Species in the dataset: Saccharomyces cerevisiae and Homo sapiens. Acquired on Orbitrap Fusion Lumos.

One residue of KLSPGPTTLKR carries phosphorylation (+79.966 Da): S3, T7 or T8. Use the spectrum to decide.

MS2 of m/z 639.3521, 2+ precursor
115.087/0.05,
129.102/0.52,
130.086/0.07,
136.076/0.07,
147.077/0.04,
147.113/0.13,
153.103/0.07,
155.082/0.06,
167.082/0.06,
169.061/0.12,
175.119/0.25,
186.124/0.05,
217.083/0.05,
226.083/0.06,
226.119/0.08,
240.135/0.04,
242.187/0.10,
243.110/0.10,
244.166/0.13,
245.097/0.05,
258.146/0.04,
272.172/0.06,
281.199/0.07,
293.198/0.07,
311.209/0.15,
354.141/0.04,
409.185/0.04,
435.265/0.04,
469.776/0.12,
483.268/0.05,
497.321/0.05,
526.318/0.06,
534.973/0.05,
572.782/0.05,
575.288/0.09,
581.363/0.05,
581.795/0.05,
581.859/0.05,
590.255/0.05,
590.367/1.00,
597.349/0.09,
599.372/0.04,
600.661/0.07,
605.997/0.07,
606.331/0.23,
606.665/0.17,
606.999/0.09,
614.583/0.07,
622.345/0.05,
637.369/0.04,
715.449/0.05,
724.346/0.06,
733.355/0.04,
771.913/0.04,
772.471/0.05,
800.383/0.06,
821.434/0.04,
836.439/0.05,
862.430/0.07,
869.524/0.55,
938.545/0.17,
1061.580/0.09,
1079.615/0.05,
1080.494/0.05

S3 bears the modification, and the peptide is KLS(ph)PGPTTLKR. Looking at y6+ at 715.449, y7+ at 772.471 and y8+ at 869.524, the match is with S3, not with T7. On the basis of y6+ at 715.449, y7+ at 772.471 and y8+ at 869.524, the site that fits is S3, not T8.

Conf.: 99%
Annotated peaks: 155.08 PG internal | 175.12 y1+ | 242.19 b2+ | 311.21 b3-H3PO4+ | 409.19 b3+ | 435.27 y8++ | 469.78 y9-H3PO4++ | 526.32 y10-H3PO4++ | 590.37 p-H3PO4++ | 715.45 y6+ | 772.47 y7+ | 869.52 y8+ | 938.55 y9-H3PO4+